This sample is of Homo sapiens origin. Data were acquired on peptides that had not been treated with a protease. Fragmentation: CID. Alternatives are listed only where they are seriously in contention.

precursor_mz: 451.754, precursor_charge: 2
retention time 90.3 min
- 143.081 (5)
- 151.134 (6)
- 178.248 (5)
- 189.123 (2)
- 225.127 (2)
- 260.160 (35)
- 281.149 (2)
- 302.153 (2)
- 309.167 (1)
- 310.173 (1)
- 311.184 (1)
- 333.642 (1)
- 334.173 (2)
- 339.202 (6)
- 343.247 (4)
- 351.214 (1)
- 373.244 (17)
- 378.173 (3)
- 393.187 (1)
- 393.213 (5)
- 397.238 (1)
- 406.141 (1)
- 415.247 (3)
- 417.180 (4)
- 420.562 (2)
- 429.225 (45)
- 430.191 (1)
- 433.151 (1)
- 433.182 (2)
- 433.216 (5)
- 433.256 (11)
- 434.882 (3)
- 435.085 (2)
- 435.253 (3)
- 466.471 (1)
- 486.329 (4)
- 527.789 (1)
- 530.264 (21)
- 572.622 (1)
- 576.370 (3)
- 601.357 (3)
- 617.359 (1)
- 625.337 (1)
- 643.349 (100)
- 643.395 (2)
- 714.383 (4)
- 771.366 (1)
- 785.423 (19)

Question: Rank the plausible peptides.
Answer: GMIDLIAAV
Certainty: 0.99
Alternative assignments: none close

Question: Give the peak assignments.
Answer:
143.081  int(AA)
189.123  y(2)
260.160  y(3)
302.153  b(3)
373.244  y(4)
417.180  b(4)
486.329  y(5)
530.264  b(5)
601.357  y(6)
625.337  b(6)-H2O
643.349  b(6)
714.383  b(7)
785.423  b(8)